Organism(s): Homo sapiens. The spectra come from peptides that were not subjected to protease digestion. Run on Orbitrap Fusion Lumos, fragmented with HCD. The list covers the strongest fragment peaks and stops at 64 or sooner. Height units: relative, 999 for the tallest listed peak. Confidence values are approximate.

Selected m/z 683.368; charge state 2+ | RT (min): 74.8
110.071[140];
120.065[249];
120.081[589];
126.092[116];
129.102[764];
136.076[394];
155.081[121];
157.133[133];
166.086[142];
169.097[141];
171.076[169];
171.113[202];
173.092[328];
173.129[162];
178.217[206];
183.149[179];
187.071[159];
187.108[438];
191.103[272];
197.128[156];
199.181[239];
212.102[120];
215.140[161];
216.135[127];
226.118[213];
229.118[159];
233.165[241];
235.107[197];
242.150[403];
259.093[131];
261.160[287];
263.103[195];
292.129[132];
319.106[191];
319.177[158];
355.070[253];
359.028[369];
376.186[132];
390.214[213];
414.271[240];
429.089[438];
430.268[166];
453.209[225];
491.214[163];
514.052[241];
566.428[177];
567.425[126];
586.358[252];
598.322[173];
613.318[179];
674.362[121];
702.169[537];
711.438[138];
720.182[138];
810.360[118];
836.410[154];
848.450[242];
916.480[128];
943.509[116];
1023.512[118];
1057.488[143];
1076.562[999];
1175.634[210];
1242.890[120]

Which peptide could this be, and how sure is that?
* SKTLGVDFIDVAT (0.99)

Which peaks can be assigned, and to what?
y1 120.065 | imm F 120.081 | y2-H2O 173.092 | y2 191.103 | b2 216.135 | DFI internal 376.186 | b4 430.268 | DFID internal 491.214 | b6 586.358 | p-H2O 2+ 674.362 | b8 848.450 | b10 1076.562 | b11 1175.634

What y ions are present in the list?
y1 and y2.

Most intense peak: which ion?
The signal at m/z 1076.562 is annotated b10: the first 10 residues (SKTLGVDFID), charge 1+.

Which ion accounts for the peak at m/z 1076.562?
Ion: b10. m/z: 1076.562. Corresponds to the first 10 residues (SKTLGVDFID), charge 1+.